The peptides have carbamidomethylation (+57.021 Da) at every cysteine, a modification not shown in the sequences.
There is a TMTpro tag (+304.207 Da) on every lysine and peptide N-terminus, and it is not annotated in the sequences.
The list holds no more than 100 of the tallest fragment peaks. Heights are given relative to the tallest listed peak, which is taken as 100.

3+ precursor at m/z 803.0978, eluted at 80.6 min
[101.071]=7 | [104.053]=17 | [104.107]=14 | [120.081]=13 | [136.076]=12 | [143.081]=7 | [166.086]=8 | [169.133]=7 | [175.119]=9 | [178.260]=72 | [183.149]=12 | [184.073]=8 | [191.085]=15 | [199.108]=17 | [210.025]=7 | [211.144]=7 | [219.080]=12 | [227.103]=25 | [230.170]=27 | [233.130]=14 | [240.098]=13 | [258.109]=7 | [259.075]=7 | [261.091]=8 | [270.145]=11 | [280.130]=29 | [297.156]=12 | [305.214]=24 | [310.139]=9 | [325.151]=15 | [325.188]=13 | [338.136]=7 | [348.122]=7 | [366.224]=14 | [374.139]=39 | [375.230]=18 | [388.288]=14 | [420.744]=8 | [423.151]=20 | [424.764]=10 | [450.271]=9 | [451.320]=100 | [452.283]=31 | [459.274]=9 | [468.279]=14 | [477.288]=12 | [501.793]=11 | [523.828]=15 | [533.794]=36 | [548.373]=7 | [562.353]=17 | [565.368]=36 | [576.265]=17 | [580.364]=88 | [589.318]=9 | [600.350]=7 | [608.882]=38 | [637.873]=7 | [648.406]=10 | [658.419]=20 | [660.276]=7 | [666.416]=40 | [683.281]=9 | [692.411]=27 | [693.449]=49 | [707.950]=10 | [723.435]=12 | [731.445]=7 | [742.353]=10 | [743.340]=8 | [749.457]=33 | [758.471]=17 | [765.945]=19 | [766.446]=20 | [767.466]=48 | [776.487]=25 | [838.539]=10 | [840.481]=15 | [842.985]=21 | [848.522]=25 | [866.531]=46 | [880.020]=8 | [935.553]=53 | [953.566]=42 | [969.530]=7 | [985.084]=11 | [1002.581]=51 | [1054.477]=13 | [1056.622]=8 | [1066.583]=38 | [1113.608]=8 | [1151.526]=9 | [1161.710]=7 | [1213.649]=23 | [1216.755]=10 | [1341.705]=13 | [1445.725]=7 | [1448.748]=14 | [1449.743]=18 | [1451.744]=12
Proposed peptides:
#1 FLTTVSMEQPEM[Oxidation]LEK 99%
Modified residues: oxidation on M12
Chemical formula: C94[13C]14H177N19[15N]4O33S2
Precursor error: +1.8 ppm
Protein's organism: Mus musculus
Order not shown by the fragments: M7-E8
Ions assigned: imm Q at 101.07; imm M at 104.05; imm F at 120.08; internal SM-CO at 191.09; internal PE-CO at 199.11; internal SM at 219.08; internal PE at 227.10; internal EQ-H2O at 240.10; internal EQ at 258.11; internal ME at 261.09; cleaved tag at 305.21; internal SME at 348.12; internal PEM[Oxidation] at 374.14; y4++ at 420.74; y1 at 451.32; b1 at 452.28; y6-CH4SO++ at 501.79; y6++ at 533.79; y2-H2O at 562.35; b2 at 565.37; y2 at 580.36; b3-H2O at 648.41; b3 at 666.42; y3 at 693.45; b4-H2O at 749.46; b4 at 767.47; y4-CH4SO at 776.49; a5 at 838.54; y4 at 840.48; b5-H2O at 848.52; b5 at 866.53; b6-H2O at 935.55; b6 at 953.57; y5 at 969.53; y6-CH4SO at 1002.58; y6 at 1066.58; b8 at 1213.65; b9 at 1341.71

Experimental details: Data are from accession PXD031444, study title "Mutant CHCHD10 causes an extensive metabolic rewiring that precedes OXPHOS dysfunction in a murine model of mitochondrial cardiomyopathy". Species sampled: Mus musculus. Experimental condition: material: heart. Digestion enzyme: trypsin. The instrument was Orbitrap Fusion Lumos, and the fragmentation method was HCD.